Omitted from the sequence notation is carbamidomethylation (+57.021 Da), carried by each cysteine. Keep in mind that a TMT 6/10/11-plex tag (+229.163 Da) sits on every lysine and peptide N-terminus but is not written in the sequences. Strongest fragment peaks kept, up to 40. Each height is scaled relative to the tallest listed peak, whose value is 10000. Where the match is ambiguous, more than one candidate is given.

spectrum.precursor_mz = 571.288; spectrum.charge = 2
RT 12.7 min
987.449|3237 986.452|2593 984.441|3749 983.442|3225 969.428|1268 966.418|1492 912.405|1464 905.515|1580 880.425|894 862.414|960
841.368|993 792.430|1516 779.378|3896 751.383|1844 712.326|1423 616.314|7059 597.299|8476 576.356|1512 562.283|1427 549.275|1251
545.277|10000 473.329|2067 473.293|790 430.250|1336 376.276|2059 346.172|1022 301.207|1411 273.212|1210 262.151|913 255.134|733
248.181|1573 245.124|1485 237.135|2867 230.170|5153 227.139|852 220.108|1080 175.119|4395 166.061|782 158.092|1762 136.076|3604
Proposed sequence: AEDAYTSR (near certain)
Elemental formula: C45[13C]4H77N12[15N]O18 | Order not fixed by the main ion series: none
Assignments: 136.076 immonium Y; 158.092 y1-NH3; 175.119 y1; 230.170 whole tag; 245.124 y2-NH3; 262.151 y2; 273.212 a1; 301.207 b1; 346.172 y3-NH3; 430.250 b2; 545.277 b3; 562.283 p-H2O++; 597.299 y5; 616.314 b4; 712.326 y6; 751.383 a5; 779.378 b5; 841.368 y7; 862.414 b6-H2O; 880.425 b6

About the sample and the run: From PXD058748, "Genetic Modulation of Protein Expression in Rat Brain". Organism: Rattus norvegicus. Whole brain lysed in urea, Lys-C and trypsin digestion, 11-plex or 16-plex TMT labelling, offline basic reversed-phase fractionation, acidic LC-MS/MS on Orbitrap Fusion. Recorded for this sample: material: whole brain. Protease: trypsin. The peptide ions were fragmented by HCD; the mass spectrometer was Orbitrap Fusion.